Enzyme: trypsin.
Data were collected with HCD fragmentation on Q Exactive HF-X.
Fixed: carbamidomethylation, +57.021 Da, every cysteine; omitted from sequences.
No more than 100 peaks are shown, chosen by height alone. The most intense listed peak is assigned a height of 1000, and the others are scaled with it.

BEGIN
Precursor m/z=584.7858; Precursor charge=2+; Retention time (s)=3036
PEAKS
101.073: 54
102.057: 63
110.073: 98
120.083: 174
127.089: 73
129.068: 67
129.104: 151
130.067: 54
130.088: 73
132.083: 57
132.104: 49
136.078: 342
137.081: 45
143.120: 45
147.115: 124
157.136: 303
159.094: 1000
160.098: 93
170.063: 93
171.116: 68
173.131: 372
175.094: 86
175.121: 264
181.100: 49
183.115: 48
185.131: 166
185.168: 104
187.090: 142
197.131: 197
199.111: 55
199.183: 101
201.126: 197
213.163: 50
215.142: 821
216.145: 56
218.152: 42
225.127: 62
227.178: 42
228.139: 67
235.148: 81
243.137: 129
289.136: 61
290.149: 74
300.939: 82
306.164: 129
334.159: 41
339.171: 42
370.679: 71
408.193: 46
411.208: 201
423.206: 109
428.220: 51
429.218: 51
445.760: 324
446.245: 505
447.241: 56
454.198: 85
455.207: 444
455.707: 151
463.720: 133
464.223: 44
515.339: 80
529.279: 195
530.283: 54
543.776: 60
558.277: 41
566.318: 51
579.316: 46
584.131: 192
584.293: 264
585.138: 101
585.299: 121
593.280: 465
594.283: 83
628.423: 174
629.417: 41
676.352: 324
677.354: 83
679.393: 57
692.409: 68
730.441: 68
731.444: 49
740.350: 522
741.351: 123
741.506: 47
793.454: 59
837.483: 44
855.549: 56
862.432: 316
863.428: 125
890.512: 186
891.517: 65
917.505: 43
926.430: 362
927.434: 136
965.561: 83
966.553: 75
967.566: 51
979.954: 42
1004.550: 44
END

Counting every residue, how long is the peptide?
Peptide length = 9 residues.

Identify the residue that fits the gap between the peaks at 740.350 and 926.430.
gap=186.080; residue=tryptophan (W); residue mass=186.079

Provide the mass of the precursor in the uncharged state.
In daltons, 1167.557, from (m/z − 1.00728) × 2.

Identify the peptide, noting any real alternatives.
EIWFM(+15.99)GVDR
Posterior probability: 0.99

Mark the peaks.
a1: 102.06
Imm-F: 120.08
Imm-W: 159.09
Imm-W iso1: 160.10
y1: 175.12
a2: 215.14
a2 iso1: 216.15
b2-H2O: 225.13
b2: 243.14
y2: 290.15
internal WF-CO: 306.16
internal WF: 334.16
y6++: 370.68
b3-H2O: 411.21
y4: 446.25
y7-NH3++: 455.21
y7-NH3++ iso1: 455.71
y7++: 463.72
y7++ iso1: 464.22
y5-CH4SO: 529.28
y5-CH4SO iso1: 530.28
b4-H2O: 558.28
y5: 593.28
internal IWFM(+15.99): 594.28
y6-CH4SO: 676.35
y6-CH4SO iso1: 677.35
y6: 740.35
y6 iso1: 741.35
y7-CH4SO: 862.43
y7-CH4SO iso1: 863.43
y7: 926.43
y7 iso1: 927.43

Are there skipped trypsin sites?
There are none.

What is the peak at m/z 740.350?
The ion y6 accounts for m/z 740.350: the last 6 residues (FMGVDR), charge 1+.

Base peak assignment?
m/z 159.094 corresponds to Imm-W, i.e. the immonium ion of tryptophan.

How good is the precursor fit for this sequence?
Theoretical m/z 584.7764; mass error +16.0 ppm.